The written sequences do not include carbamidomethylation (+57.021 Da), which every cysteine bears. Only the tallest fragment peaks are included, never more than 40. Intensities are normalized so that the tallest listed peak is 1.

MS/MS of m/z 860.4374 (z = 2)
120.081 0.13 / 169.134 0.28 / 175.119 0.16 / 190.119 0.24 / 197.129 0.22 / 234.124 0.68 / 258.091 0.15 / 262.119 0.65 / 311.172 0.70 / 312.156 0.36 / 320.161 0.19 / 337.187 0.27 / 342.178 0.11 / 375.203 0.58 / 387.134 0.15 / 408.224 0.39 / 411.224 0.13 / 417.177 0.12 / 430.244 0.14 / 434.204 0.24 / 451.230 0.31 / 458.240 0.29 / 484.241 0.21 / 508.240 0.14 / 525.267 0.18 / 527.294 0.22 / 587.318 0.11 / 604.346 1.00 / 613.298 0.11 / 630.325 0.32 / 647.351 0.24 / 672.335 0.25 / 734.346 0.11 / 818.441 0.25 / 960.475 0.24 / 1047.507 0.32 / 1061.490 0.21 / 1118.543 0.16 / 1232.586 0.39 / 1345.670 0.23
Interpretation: NFLLNASGSTSTPAPSR
How sure: 99%
Bond coverage: 9 of 16
Taxon: Homo sapiens
Precursor neutral mass: 1718.860 Da
Order not fixed by the main ion series: N1-F2, G8-T12, A14-S16
Fragment annotation:
ion	m/z
imm(F)	120.08
y1	175.12
a2	234.12
b2	262.12
y3-NH3	342.18
b3	375.20
y4	430.24
y5	527.29
y10	960.48
y11	1047.51
y12	1118.54
y13	1232.59
y14	1345.67

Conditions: The sample comes from Homo sapiens. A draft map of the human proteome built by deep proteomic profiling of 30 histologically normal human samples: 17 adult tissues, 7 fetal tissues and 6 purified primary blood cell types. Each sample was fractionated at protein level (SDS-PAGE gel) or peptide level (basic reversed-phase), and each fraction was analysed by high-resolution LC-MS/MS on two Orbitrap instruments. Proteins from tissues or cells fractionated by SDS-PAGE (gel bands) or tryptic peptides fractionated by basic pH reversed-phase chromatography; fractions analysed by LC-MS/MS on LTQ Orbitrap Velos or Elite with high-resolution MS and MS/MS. Experimental condition: clinical group: histologically normal; time: fetal; material: liver; extract: basic reversed-phase peptide fractionation; method: basic reversed-phase fractionation, LTQ Orbitrap Elite; fraction: 20. Precursor fragmentation: HCD.